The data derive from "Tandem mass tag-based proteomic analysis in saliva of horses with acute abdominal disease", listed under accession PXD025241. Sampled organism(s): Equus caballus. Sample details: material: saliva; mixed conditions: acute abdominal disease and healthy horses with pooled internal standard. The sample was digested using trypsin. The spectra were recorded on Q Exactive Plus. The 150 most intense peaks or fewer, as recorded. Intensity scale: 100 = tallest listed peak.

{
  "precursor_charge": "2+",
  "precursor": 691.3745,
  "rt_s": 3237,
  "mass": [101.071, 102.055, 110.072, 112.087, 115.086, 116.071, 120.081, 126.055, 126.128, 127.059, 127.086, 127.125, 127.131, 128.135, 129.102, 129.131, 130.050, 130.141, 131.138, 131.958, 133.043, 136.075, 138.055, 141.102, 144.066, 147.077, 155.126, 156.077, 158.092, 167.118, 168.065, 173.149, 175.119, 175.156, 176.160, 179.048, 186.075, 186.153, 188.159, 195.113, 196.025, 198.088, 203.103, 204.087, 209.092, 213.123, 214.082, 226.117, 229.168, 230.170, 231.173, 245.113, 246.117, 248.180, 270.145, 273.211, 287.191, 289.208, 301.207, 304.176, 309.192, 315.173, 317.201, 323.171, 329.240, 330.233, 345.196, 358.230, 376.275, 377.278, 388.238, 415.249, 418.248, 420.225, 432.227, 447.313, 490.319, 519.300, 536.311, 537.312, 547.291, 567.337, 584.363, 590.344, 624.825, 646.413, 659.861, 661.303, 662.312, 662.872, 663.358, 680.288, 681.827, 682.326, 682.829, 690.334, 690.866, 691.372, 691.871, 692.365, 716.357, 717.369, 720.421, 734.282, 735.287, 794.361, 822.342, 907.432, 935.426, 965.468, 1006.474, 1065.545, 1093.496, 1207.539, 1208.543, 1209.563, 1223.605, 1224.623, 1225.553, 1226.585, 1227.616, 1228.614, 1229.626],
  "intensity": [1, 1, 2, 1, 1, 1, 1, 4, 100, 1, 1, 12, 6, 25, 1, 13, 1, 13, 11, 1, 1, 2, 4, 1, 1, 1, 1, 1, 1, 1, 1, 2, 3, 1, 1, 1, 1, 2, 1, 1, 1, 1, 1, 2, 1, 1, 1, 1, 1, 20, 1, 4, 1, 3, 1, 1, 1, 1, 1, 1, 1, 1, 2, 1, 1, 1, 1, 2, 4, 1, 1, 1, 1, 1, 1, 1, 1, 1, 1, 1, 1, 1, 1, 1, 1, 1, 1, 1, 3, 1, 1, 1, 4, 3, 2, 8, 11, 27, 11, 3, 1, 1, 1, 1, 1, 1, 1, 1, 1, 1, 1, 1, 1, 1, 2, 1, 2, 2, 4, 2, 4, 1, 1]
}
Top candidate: (+229.16)-STEDC(+57.02)IAK(+229.16), leaning
Observed mass: 1380.734 Da
Labelled peaks:
ion	m/z
Imm-E	102.055
reporter ion	126.128
reporter ion	127.125
reporter ion	127.131
reporter ion	128.135
reporter ion	129.131
reporter ion	130.141
reporter ion	131.138
Imm-C(cam)	133.043
tag ion	230.170
tag ion isotope	231.173
a_1	289.208
b_1	317.201
y_1	376.275
y_1 isotope	377.278
b_2	418.248
y_2	447.313
a_3	519.300
b_3	547.291
b_4	662.312
prec²⁺	691.372
prec²⁺ isotope	691.871
y_4	720.421
b_5	822.342
a_6	907.432
b_6	935.426
b_7	1006.474
y_7	1065.545